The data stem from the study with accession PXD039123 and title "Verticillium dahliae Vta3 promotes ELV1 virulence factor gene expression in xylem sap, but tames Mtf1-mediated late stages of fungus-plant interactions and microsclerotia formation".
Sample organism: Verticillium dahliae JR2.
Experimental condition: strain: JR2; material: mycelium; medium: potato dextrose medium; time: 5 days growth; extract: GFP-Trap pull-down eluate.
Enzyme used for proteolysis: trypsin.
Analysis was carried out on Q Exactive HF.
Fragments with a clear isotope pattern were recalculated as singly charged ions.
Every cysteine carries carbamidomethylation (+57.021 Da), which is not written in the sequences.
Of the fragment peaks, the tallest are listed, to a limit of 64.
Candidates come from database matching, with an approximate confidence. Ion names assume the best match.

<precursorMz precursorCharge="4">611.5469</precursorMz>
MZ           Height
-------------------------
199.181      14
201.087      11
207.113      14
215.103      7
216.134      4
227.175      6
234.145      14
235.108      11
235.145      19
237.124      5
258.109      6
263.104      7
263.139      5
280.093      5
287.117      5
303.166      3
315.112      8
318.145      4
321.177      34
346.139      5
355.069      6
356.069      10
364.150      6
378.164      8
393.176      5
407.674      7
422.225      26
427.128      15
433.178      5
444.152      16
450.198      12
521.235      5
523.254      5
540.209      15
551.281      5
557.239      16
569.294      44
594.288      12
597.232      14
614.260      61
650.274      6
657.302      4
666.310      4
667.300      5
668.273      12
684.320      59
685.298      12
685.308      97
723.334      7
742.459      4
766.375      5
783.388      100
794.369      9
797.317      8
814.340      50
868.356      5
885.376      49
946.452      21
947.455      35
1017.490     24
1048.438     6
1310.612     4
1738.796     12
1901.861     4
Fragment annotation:
234.145  y2
1310.612  y13
1738.796  y18
1901.861  y19
227.175  b2
216.134  y2-H2O
766.375  y7-H2O
199.181  a2
Putative peptide: IIVDTYGGWGAHGGGAFSGKDYSK
Confidence: 60%